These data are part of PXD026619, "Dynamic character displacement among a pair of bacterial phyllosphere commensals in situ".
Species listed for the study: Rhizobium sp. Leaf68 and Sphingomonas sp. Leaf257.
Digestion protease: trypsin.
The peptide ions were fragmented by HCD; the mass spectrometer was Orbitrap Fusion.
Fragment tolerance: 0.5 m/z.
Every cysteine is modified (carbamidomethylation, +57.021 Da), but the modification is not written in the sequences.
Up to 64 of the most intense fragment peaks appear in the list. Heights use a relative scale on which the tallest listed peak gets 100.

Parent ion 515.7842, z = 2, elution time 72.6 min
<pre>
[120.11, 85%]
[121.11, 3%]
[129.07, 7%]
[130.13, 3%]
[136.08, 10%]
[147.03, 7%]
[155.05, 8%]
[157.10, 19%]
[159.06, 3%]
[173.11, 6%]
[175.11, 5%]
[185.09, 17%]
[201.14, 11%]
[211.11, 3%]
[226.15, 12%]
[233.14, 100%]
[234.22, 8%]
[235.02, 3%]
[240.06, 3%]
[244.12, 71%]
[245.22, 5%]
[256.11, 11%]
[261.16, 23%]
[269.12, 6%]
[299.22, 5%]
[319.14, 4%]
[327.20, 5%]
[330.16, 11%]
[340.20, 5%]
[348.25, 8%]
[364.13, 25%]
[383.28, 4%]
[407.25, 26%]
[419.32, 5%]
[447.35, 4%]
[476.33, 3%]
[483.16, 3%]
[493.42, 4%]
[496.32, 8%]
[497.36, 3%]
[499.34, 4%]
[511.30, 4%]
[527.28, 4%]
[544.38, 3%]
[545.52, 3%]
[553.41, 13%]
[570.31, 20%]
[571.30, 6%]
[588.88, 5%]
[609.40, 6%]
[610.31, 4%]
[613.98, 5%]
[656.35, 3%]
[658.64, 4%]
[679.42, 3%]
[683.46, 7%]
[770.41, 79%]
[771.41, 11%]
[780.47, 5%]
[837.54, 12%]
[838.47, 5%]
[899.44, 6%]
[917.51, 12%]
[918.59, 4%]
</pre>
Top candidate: LFSIYYPK [confident]
PTMs: none | Monoisotopic mass: 1029.5535 Da | Cleavages seen: 7 of 7 | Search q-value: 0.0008 | Observed mass: 1029.554 Da
Peak labels: 120.11 immonium F; 136.08 immonium Y; 147.03 y1; 226.15 y2-H2O; 233.14 a2; 244.12 y2; 261.16 b2; 330.16 b3-H2O; 348.25 b3; 407.25 y3; 570.31 y4; 571.30 y4 M+1; 683.46 y5; 770.41 y6; 771.41 y6 M+1; 899.44 y7-H2O; 917.51 y7; 918.59 y7 M+1